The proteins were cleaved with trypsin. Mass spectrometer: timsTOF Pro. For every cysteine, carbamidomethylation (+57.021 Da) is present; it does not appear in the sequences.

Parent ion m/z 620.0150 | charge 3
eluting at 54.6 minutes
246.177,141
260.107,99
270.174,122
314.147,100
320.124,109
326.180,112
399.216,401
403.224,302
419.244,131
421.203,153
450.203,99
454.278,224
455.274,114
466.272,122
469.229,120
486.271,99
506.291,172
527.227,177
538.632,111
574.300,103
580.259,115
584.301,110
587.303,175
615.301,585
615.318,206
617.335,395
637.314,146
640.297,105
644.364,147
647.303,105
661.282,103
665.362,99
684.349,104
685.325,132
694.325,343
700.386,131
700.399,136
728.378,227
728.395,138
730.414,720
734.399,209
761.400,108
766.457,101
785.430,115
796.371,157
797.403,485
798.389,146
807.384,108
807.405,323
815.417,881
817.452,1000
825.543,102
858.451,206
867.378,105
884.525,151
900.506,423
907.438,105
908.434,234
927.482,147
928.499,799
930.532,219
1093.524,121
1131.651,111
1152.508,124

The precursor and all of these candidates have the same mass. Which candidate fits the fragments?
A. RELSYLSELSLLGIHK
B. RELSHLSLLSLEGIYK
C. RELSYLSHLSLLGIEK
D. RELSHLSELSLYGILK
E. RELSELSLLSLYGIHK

Select E (RELSELSLLSLYGIHK). b and y ions matched in the spectrum: 3 for A, 2 for B, 2 for C, 2 for D and 10 for E.

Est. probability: 99%
What each peak is:
399.216  b7-H2O++
421.203  int. SLYG
454.278  y4+
469.229  b4-NH3+
486.271  b4+
615.318  b5+
617.335  y5+
700.399  a6+
728.395  b6+
730.414  y6+
797.403  b7-H2O+
798.389  b7-NH3+
815.417  b7+
817.452  y7+
900.506  a8+
928.499  b8+
930.532  y8+